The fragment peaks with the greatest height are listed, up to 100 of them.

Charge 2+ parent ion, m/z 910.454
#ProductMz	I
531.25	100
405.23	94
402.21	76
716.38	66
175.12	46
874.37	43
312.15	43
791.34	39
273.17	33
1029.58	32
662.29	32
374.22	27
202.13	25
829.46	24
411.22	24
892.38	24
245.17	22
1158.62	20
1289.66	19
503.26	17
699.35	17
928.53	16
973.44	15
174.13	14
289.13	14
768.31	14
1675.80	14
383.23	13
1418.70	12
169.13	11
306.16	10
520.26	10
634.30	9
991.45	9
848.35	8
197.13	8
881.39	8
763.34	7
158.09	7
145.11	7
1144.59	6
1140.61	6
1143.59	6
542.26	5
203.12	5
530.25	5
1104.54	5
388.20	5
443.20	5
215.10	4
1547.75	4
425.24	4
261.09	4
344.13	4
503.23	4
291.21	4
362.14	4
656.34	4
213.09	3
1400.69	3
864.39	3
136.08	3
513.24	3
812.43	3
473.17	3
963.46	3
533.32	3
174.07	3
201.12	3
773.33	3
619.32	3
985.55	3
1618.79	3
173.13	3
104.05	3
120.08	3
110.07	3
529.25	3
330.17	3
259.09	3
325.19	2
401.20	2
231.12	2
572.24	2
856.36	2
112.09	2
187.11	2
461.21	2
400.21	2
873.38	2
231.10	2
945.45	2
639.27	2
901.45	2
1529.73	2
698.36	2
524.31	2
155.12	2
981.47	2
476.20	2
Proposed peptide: [iTRAQ4plex]-GAEEMETVIPVDVMR 99%
Mods: an iTRAQ 4-plex tag on the N-terminus; Theoretical neutral mass: 1818.8978 Da; Intensity explained: 89%; Bond coverage: 14 of 14; Observed mass: 1818.893 Da; Stretches of unproven order: none
Peak annotations:
* 531.25 = b4
* 405.23 = y3
* 402.21 = b3
* 716.38 = y6
* 175.12 = y1
* 874.37 = b7-H2O
* 312.15 = int(PVD)
* 791.34 = b6
* 273.17 = b2
* 1029.58 = y9
* 662.29 = b5
* 374.22 = a3
* 202.13 = b1
* 829.46 = y7
* 411.22 = int(PVDV)
* 892.38 = b7
* 245.17 = a2
* 1158.62 = y10
* 1289.66 = y11
* 503.26 = a4
* 699.35 = y6-NH3
* 928.53 = y8
* 973.44 = b8-H2O
* 174.13 = a1
* 289.13 = y2-NH3
* 1418.70 = y12
* 169.13 = int(PV-CO)
* 306.16 = y2
* 520.26 = y4
* 634.30 = a5
* 991.45 = b8
* 197.13 = int(PV)
* 763.34 = a6
* 158.09 = y1-NH3
* 145.11 = whole tag
* 1140.61 = y10-H2O
* 542.26 = int(PVDVM)
* 203.12 = int(VM-CO)
* 1104.54 = b9
* 388.20 = y3-NH3
* 215.10 = int(VD)
* 1547.75 = y13
* 425.24 = int(IPVD)
* 261.09 = int(EM)
* 344.13 = int(MET-H2O)
* 503.23 = y4-NH3
* 362.14 = int(MET)
* 213.09 = int(ET-H2O)
* 1400.69 = y12-H2O
* 864.39 = a7
* 513.24 = b4-H2O
* 812.43 = y7-NH3
* 963.46 = a8
* 201.12 = int(TV)
* 773.33 = b6-H2O
* 619.32 = y5
* 1618.79 = y14
* 173.13 = int(TV-CO)
* 104.05 = imm. M
* 330.17 = int(ETV)
* 259.09 = int(EE)
* 231.12 = int(VM)
* 112.09 = imm. R-NH3
* 187.11 = int(VD-CO)
* 461.21 = int(METV)
* 231.10 = int(ET)
* 901.45 = parent-H2O 2+
* 1529.73 = y13-H2O
* 698.36 = y6-H2O

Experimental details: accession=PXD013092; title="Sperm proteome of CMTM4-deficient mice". Sample source (organism): Mus musculus. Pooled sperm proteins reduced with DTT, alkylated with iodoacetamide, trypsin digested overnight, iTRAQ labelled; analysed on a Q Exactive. Conditions of this sample: material: sperm; itraq mix: Cmtm4 knockout and wild type. Peptides were generated by digestion with trypsin. The instrument was Q Exactive.